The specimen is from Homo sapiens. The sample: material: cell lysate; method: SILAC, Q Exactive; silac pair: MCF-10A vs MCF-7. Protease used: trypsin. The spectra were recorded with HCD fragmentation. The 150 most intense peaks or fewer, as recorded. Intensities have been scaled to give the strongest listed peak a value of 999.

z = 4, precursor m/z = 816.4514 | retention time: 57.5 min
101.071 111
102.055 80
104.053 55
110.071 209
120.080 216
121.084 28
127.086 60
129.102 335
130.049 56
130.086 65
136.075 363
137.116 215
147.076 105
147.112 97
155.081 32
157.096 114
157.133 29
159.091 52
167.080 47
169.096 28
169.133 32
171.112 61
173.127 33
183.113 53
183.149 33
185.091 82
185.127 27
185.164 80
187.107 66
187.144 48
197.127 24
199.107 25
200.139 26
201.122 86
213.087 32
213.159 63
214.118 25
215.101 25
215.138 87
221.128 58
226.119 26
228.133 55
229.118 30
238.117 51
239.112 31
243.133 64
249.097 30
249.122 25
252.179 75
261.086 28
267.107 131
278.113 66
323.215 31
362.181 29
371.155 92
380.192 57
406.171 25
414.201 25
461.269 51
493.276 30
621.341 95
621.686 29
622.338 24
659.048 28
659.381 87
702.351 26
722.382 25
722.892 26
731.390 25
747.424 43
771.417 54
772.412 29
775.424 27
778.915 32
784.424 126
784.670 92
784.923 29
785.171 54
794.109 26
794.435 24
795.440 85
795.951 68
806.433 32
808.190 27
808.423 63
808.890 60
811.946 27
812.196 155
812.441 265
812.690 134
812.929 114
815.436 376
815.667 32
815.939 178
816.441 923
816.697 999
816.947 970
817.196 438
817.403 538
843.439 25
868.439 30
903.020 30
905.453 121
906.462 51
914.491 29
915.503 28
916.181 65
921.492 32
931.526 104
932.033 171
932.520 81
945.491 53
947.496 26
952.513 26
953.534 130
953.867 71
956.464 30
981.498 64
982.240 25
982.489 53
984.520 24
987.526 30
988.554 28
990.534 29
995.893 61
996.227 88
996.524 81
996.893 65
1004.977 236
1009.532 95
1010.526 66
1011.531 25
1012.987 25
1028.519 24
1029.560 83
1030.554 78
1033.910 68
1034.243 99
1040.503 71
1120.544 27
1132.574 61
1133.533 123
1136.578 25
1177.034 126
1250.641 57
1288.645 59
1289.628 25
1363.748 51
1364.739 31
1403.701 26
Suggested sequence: YNQLLRIEEELGSKAKFAGRNFRNPLAK (confidence 0.90)
Precursor mass error: +0.9 ppm
Share of listed intensity explained: 21%
From protein: Alpha-enolase (ENO1, P06733)
Protein positions: 407-434
Taxon: Homo sapiens
Precursor neutral mass: 3261.776 Da
Order not fixed by the main ion series: L4-E10, S13-A27
Interpreted peaks: 101.071 (imm Q); 102.055 (imm E); 120.080 (imm F); 121.084 (imm F isotope); 129.102 (y1-H2O); 130.086 (y1-NH3); 136.075 (imm Y); 147.112 (y1); 200.139 (y2-H2O); 201.122 (y2-NH3); 261.086 (b2-NH3); 278.113 (b2); 406.171 (b3); 659.048 (y18+++); 771.417 (b6-NH3); 811.946 (prec-H2O++++); 812.196 (prec-NH3++++); 812.441 (prec-NH3++++ isotope); 812.690 (prec-NH3++++ 2nd isotope); 903.020 (y16++); 931.526 (y17++); 932.033 (y17++ isotope); 995.893 (y26+++); 996.227 (y26+++ isotope); 1033.910 (y27+++); 1034.243 (y27+++ isotope); 1288.645 (b10); 1363.748 (y24-H2O++)